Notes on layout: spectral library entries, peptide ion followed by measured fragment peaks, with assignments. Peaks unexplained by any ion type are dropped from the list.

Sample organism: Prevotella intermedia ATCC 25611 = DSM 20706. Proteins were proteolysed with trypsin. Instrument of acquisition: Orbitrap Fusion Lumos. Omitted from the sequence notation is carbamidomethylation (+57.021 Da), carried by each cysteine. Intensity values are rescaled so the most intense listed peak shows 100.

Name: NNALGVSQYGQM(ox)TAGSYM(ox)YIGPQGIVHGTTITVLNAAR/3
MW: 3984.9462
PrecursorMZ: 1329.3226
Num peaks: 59
175.119 16 y_1+
212.067 12 b_2-NH3+
216.098 9 internal SQ
229.093 77 b_2+
246.156 7 y_2+
283.104 15 b_3-NH3+
283.140 7 internal GPQ
299.172 5 internal NAL
300.131 100 b_3+
317.194 6 y_3+
379.162 5 internal SQY
396.189 7 b_4-NH3+
413.215 15 b_4+
431.237 17 y_4+
436.183 23 internal SQYG
453.210 22 b_5-NH3+
470.236 18 b_5+
541.311 6 a_6+
544.321 25 y_5+
552.279 18 b_6-NH3+
569.305 14 b_6+
627.353 15 y_12++
643.390 10 y_6+
676.887 4 y_13++
744.438 30 y_7+
761.938 8 y_15++
857.521 13 y_8+
874.496 23 y_17++
894.498 7 y_18-NH3++
903.006 65 y_18++
947.459 4 b_9+
958.569 23 y_9+
959.555 21 y_19++
1041.080 14 y_20++
1059.616 16 y_10+
1082.599 6 y_21-CH4SO++
1114.599 6 y_21++
1116.638 95 y_11+
1236.156 11 y_24-CH4SO++
1239.651 5 y_23++
1253.696 86 y_12+
1268.152 13 y_24++
1268.658 22 y_24++ isotope
1303.669 6 y_25++
1304.176 12 y_25++ isotope
1322.200 8 y_26-CH4SO++
1352.765 58 y_13+
1354.194 8 y_26++
1427.724 6 y_27++
1465.852 7 y_14+
1488.257 14 y_29-CH4SO++
1520.257 6 y_29++
1522.868 20 y_15+
1677.333 6 y_32-CH4SO++
1677.831 17 y_32-CH4SO++ isotope
1709.340 6 y_32++
1747.979 19 y_17+
1805.001 59 y_18+
1918.089 9 y_19+
Estimated probability: 99%

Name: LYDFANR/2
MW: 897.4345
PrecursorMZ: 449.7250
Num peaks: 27
86.096 63 imm L/I
112.087 2 imm R-NH3
120.081 3 imm F
136.076 85 imm Y
158.092 3 y_1-NH3+
175.119 12 y_1+
235.108 3 internal DF-CO
249.160 56 a_2+
251.103 2 internal YD-CO
263.103 4 internal DF
272.135 9 y_2-NH3+
277.155 6 b_2+
279.098 3 internal YD
289.162 4 y_2+
334.140 2 internal DFA
343.173 4 y_3-NH3+
360.199 11 y_3+
392.182 3 b_3+
426.167 1 internal YDF
490.241 4 y_4-NH3+
507.268 55 y_4+
604.284 2 y_5-H2O+
605.269 5 y_5-NH3+
622.295 100 y_5+
767.349 1 y_6-H2O+
768.337 3 y_6-NH3+
785.358 39 y_6+
Estimated probability: 99%

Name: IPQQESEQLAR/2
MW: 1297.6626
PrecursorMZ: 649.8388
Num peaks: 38
101.071 4 imm Q
175.119 8 y_1+
183.149 7 a_2+
198.124 6 internal PQ-CO
211.144 5 b_2+
226.119 25 internal PQ
240.098 4 internal QE-H2O
246.156 5 y_2+
257.125 1 internal QQ
258.109 1 internal QE
321.193 3 b_3-H2O+
339.203 2 b_3+
354.177 11 internal PQQ
359.240 5 y_3+
467.262 3 b_4+
471.735 1 y_8-H2O++
483.220 5 internal PQQE
487.299 6 y_4+
535.765 17 y_9-H2O++
544.771 4 y_9++
584.291 3 y_10-H2O++
584.784 23 y_10-NH3++
593.297 100 y_10++
596.304 2 b_5+
616.341 5 y_5+
641.324 2 precursor-NH3++
699.299 1 internal PQQESE
703.374 20 y_6+
814.404 2 y_7-H2O+
832.416 28 y_7+
940.437 1 b_8+
942.463 4 y_8-H2O+
943.449 7 y_8-NH3+
960.474 50 y_8+
1070.520 4 y_9-H2O+
1071.509 11 y_9-NH3+
1088.532 30 y_9+
1185.584 8 y_10+
Estimated probability: 99%

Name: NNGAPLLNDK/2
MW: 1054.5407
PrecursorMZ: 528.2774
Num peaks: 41
84.081 16 imm K-NH3
86.097 10 imm L/I
87.056 10 a_1+
88.040 8 imm D
101.108 3 imm K
129.103 40 y_1-H2O+
130.087 6 y_1-NH3+
147.114 11 y_1+
169.098 2 internal AP
172.073 4 internal NG
183.150 9 internal PL-CO
201.099 3 a_2+
211.146 9 internal PL
212.068 14 b_2-NH3+
226.121 2 internal GAP
229.095 36 b_2+
243.110 3 internal NGA
262.141 7 y_2+
268.106 3 b_3-H2O+
269.090 16 b_3-NH3+
282.184 2 internal APL
286.117 27 b_3+
324.231 4 internal PLL
329.159 3 a_4+
339.144 2 b_4-H2O+
340.127 4 b_4-NH3+
350.208 20 y_6++
357.155 6 b_4+
359.159 4 y_3-NH3+
376.186 17 y_3+
438.275 5 internal PLLN
489.271 21 y_4+
553.303 13 internal PLLND
602.357 7 y_5+
681.401 4 y_6-H2O+
682.381 4 y_6-NH3+
699.409 100 y_6+
770.447 10 y_7+
827.466 25 y_8+
924.490 4 y_9-NH3+
941.505 2 y_9+
Estimated probability: 99%

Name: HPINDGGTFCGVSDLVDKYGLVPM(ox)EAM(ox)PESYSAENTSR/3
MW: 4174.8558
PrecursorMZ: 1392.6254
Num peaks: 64
110.071 15 imm H
235.119 90 b_2+
244.130 8 internal DK
245.096 7 internal PM(ox)
330.193 35 b_3-H2O+
334.177 8 internal YGL
348.203 8 b_3+
374.139 11 internal PM(ox)E
433.245 10 internal YGLV
440.215 8 internal PIND
445.176 10 internal PM(ox)EA
464.215 7 y_8++
477.243 18 y_4+
559.263 19 b_5-H2O+
577.274 12 b_5+
592.212 11 internal PM(ox)EAM(ox)
619.277 7 b_12-H2O++
628.282 7 b_12++
677.320 8 y_6+
720.307 9 b_14-H2O++
764.355 22 y_7+
774.354 7 b_8-H2O+
792.365 8 b_8+
884.380 32 b_17-NH3++
916.379 24 y_16++
916.881 29 y_16++ isotope
921.423 8 b_9-H2O+
927.418 8 y_8+
939.434 15 b_9+
1014.450 24 y_9+
1029.476 12 b_19-H2O++
1057.985 11 b_20-H2O++
1081.453 8 b_10-H2O+
1099.467 12 b_10+
1138.471 7 b_11-H2O+
1156.485 12 b_11+
1164.059 7 b_22-H2O++
1164.558 18 b_22-NH3++
1173.063 9 b_22++
1223.529 7 y_11-NH3+
1237.544 21 b_12-H2O+
1240.545 100 y_11+
1255.552 29 b_12+
1323.583 15 y_12-CH4SO+
1324.568 10 b_13-H2O+
1350.632 7 b_25-H2O++
1386.627 7 precursor-H2O+++
1386.959 23 precursor-NH3+++
1439.601 22 b_14-H2O+
1457.612 19 b_14+
1458.619 26 y_13+
1552.688 10 b_15-H2O+
1553.687 12 b_15-H2O+ isotope
1570.695 15 b_15+
1587.663 7 y_14+
1651.757 18 b_16-H2O+
1652.754 20 b_16-NH3+
1669.767 24 b_16+
1766.782 16 b_17-H2O+
1767.755 100 b_17-NH3+
1784.798 14 b_17+
1814.734 7 y_16-NH3+
1831.747 42 y_16+
1866.817 8 y_17-CH4SO+
Estimated probability: 99%